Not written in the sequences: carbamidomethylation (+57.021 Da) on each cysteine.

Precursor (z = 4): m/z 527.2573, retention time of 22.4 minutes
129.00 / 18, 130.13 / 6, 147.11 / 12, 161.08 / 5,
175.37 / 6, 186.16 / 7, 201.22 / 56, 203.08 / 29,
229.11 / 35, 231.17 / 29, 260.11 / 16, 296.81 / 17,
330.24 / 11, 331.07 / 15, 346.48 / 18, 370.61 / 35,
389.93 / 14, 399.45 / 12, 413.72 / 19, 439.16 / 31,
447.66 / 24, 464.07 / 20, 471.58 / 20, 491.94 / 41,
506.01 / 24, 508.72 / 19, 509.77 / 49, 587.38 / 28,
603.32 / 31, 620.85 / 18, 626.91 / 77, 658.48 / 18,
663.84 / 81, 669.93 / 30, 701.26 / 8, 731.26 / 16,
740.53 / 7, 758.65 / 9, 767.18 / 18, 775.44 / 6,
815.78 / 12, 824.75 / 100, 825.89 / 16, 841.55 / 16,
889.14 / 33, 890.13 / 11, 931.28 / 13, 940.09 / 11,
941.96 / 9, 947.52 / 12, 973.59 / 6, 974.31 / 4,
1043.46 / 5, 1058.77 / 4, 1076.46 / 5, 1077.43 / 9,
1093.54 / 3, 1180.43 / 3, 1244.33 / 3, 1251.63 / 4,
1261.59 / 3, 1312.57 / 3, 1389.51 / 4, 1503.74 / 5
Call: VETEDAEQKETAEKEEIK
Chance of being right: 0.99
Mods: none
Precursor mass error: -0.5 ppm
Matched intensity: 39%
Backbone bonds with an ion: 11 of 17
From protein: Protein GPR108 (gpr108, A0AC58G554)
Residues: 153-170
Peak assignments: 129.00 is y1-H2O; 147.11 is y1; 201.22 is a2; 229.11 is b2; 260.11 is y2; 330.24 is b3; 603.32 is y10++; 626.91 is y16+++; 669.93 is y17+++; 731.26 is y12++ or b13++; 767.18 is y13++; 775.44 is y6; 824.75 is y14++; 889.14 is y15++; 947.52 is y8; 1076.46 is y9

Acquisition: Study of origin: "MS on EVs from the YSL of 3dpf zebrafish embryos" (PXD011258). The sample originates from Danio rerio. Experimental condition: material: extracellular vesicles. The peptides result from digestion with trypsin. The instrument was LTQ Orbitrap, and the fragmentation method was HCD. Low-resolution MS/MS; allow 0.5 m/z on fragment masses.